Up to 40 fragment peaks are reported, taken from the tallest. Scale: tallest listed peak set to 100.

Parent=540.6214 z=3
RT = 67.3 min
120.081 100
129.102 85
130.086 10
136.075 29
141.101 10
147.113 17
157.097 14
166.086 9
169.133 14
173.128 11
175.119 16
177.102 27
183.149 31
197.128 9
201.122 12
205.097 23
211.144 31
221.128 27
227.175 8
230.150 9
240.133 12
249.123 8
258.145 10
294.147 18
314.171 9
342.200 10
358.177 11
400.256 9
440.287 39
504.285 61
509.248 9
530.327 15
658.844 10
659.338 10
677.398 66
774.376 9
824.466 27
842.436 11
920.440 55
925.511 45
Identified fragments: {"120.081": "F immonium", "129.102": "y1-H2O", "130.086": "y1-NH3", "147.113": "y1", "177.102": "a2", "205.097": "b2", "230.150": "y2-CH4SO", "294.147": "y2", "358.177": "internal PLM(+15.99)", "440.287": "y4-CH4SO", "504.285": "y4", "509.248": "b9²⁺", "659.338": "b6", "920.440": "b8"}
Ranked matches:
* FGGLHFFNPVPLM(+15.99)K, probability 90%
Mods: oxidation on M13 | Molecular formula: C79H114N18O17S | Theoretical neutral mass: 1618.8330 Da | Explained intensity: 51% | Bonds covered: 7 of 13 | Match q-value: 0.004 | Protein: Hydroxyacyl-coenzyme A dehydrogenase, mitochondrial (HADH, A0A2B4STZ8) | Location: 182-195 | Taxon: Stylophora pistillata | Observed mass: 1618.842 Da | Order not fixed by the main ion series: F1-G2, G3-F6, F7-N8, P11-L12
Probable second peptide in the scan: GVTFFELIR [z=2] - b2 157.097, y1 175.119, b3 258.145, y4 530.327, y5 677.398, y6 824.466, y7 925.511

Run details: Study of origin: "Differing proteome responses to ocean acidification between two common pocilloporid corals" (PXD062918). Sample origin: Stylophora pistillata. The study asks how two pocilloporid corals, Stylophora pistillata and Pocillopora damicornis, adjust their proteomes to ocean acidification. Colonies were kept for about two months in seawater at control (~480 ppm), moderate (~940 ppm) or high (~2800 ppm) pCO2, and whole-body tissue was analysed by label-free quantitative proteomics with three or more replicates per species and treatment. Tissue lysed in 5% SDS buffer with grinding and sonication, reduced (DTT), alkylated (IAA), ethanol-precipitated, digested with trypsin, C18 SPE desalted; label-free LC-MS/MS on Q Exactive HF (P. damicornis) and Orbitrap Fusion Lumos. Experimental condition: material: whole body tissue; treatment: seawater pCO2 ~940 ppm; time: 62 days; medium: seawater at 28 C; method: Q Exactive HF, label-free. Enzyme: trypsin. The fragments were produced by HCD.